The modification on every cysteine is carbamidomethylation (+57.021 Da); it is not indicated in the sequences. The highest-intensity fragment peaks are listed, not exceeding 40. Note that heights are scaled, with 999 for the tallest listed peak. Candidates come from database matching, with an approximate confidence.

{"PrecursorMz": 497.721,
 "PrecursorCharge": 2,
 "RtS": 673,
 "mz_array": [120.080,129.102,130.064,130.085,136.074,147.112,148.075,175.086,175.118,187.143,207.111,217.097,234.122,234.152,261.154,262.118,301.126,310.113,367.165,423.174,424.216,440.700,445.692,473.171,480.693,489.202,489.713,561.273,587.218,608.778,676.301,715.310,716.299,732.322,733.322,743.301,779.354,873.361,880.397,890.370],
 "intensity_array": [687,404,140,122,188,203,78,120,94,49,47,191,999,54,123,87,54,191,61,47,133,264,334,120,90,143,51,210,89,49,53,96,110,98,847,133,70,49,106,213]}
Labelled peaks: y1 147.11 | y2 261.15 | y3 424.22 | y4 561.27 | y5 676.30 | y6 733.32 | y6 2+ 367.17 | y7 880.40 | y7 2+ 440.70 | b2 262.12 | y1-H2O 129.10 | y1-NH3 130.09 | y6-H2O 715.31 | y6-NH3 716.30 | b3-H2O 301.13 | a2 234.12 | p-NH3 2+ 489.20 | int GDH 310.11 | F immonium 120.08 | Y immonium 136.07
Candidate: NFGDHYNK - 99%
Calculated monoisotopic mass: 993.4304 Da
Share of listed intensity explained: 71%

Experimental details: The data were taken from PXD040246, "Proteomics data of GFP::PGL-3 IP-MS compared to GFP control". organism=Caenorhabditis elegans. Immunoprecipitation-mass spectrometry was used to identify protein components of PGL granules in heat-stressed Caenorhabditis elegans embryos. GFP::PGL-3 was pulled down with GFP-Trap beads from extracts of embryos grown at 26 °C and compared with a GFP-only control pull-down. The enzyme used for digestion was trypsin. Fragmentation by HCD; spectra measured on Orbitrap Exploris 480.